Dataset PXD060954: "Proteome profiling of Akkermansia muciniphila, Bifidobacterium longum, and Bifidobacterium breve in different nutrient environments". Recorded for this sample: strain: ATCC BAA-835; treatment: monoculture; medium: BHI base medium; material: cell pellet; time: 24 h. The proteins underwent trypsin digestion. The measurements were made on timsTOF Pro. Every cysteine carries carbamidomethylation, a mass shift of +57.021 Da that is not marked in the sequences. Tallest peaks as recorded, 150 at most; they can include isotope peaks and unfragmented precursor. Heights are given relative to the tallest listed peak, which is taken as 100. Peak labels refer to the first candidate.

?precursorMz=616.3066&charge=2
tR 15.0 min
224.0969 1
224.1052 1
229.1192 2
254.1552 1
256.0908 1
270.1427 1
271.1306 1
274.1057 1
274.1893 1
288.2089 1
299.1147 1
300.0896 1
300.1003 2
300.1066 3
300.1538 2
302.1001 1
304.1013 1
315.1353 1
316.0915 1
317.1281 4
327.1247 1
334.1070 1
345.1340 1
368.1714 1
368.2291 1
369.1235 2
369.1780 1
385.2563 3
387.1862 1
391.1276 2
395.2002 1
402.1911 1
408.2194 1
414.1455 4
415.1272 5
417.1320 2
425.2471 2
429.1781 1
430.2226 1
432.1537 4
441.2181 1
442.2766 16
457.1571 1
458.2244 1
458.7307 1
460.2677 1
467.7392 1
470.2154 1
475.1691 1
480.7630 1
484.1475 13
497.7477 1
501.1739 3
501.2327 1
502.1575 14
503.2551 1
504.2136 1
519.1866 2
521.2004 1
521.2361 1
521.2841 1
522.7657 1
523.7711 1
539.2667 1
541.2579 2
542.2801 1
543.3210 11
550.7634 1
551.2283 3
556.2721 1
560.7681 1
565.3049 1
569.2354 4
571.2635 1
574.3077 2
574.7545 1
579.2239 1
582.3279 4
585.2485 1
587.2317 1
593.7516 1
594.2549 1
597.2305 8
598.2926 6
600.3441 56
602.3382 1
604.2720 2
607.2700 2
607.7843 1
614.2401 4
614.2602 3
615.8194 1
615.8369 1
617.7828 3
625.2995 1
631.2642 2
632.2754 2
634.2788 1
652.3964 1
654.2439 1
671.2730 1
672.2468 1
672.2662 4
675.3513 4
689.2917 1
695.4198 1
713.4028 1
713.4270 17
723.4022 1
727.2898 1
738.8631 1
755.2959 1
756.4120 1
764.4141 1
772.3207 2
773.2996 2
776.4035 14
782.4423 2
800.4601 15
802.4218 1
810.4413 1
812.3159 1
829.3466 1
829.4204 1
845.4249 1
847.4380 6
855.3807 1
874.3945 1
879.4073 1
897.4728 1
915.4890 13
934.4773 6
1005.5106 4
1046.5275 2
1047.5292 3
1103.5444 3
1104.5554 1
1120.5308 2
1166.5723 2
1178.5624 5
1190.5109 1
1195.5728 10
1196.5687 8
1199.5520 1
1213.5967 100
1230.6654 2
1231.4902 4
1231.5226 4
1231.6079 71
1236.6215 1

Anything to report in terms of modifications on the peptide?
No modifications to list.

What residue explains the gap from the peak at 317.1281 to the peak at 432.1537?
The spacing of 115.0256 matches aspartate (D), whose residue mass is 115.0269.

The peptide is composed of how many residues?
Its length is 12 residues.

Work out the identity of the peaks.
385.2563 -> y3; 442.2766 -> y4; 543.3210 -> y5; 600.3441 -> y6; 713.4270 -> y7; 800.4601 -> y8; 915.4890 -> y9; 1046.5275 -> y10; 1103.5444 -> y11; 317.1281 -> b3; 432.1537 -> b4; 519.1866 -> b5; 632.2754 -> b6; 689.2917 -> b7; 368.2291 -> y3-NH3; 425.2471 -> y4-NH3; 582.3279 -> y6-H2O; 695.4198 -> y7-H2O; 782.4423 -> y8-H2O; 897.4728 -> y9-H2O; 299.1147 -> b3-H2O; 300.1003 -> b3-NH3; 414.1455 -> b4-H2O; 415.1272 -> b4-NH3; 501.1739 -> b5-H2O; 502.1575 -> b5-NH3; 614.2602 -> b6-H2O; 671.2730 -> b7-H2O; 672.2662 -> b7-NH3; 772.3207 -> b8-H2O; 829.3466 -> b9-H2O; 604.2720 -> a6; 1231.6079 -> parent; 334.1070 -> internal-MDS; 391.1276 -> internal-GMDS; 1104.5554 -> y11 iso1

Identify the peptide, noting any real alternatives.
QGMDSLGTGPLR (0.99)

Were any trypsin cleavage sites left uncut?
None present.